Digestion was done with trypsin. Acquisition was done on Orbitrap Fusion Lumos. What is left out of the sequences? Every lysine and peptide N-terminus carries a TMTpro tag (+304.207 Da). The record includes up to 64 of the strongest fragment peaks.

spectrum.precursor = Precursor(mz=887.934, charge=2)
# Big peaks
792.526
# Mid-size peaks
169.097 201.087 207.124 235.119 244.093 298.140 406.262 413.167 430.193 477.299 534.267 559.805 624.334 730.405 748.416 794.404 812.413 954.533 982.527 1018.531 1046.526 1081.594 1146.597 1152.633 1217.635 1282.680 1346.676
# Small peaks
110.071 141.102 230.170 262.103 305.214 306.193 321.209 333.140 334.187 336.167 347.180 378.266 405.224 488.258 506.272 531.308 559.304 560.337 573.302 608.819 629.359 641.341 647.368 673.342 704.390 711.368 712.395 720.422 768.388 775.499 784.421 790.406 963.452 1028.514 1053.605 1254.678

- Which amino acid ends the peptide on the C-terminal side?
  Asparagine (N)

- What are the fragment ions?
  y2 +EN 262.103
y3 +A 333.140
y4 +P 430.193
y9 963.452
b1 +T 406.262
b2 +A 477.299
b3 +M(+15.99) 624.334
b4 +S 711.368
b5 +T 812.413
b7 +PH 1046.526
b8++ +V 573.302
b9++ +A 608.819
b10++ +E 673.342
y2-H2O 244.093
y4-NH3 413.167
b3-CH4SO 560.337
b4-CH4SO 647.368
b5-CH4SO 748.416
b5-H2O 794.404
b7-CH4SO 982.527
b7-H2O 1028.514
b8-CH4SO 1081.594
b9-CH4SO 1152.633
a1 378.266
a5 784.421
a7 1018.531
int(AEP) 298.140
int(PHV) 334.187
int(TPH) 336.167
int(PHVA) 405.224
int(PHVAE) 534.267
Imm-H 110.071
cleaved tag 305.214

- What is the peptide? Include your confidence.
  TAM(+15.99)STPHVAEPAEN (confidence 0.99)